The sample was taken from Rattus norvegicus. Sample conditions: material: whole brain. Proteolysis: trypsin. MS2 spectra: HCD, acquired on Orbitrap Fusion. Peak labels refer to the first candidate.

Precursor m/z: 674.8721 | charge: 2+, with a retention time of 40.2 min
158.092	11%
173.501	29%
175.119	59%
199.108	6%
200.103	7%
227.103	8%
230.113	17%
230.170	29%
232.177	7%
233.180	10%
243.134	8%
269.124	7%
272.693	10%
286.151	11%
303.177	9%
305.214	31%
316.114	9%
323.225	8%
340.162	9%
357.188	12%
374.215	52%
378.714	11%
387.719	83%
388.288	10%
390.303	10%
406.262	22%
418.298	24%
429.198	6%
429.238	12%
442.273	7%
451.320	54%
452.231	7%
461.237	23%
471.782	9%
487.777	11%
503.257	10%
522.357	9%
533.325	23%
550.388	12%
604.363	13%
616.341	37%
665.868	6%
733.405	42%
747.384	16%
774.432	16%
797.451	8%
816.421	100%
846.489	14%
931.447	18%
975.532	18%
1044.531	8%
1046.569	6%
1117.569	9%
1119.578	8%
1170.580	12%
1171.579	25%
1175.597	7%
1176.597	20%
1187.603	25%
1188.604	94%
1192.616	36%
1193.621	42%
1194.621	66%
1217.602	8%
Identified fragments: 158.092 y1-NH3+, 175.119 y1+, 286.151 y2-NH3+, 303.177 y2+, 305.214 cleaved tag, 316.114 internal-DAE, 357.188 y3-NH3+, 374.215 y3+, 390.303 a1+, 418.298 b1+, 429.198 internal-DAEL, 503.257 y4+, 533.325 b2+, 604.363 b3+, 616.341 y5+, 665.868 precursor-H2O++, 733.405 b4+, 816.421 y7+, 846.489 b5+, 931.447 y8+, 975.532 b6+, 1046.569 b7+
Top hit: (tmtpro)-LDAELEAQR, probability 0.99
Modifications: a TMTpro tag on the N-terminus
Molecular formula: C51[13C]7H98N14[15N]2O20
Monoisotopic mass: 1347.7319 Da
Explained intensity: 39%
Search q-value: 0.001
Species: Rattus norvegicus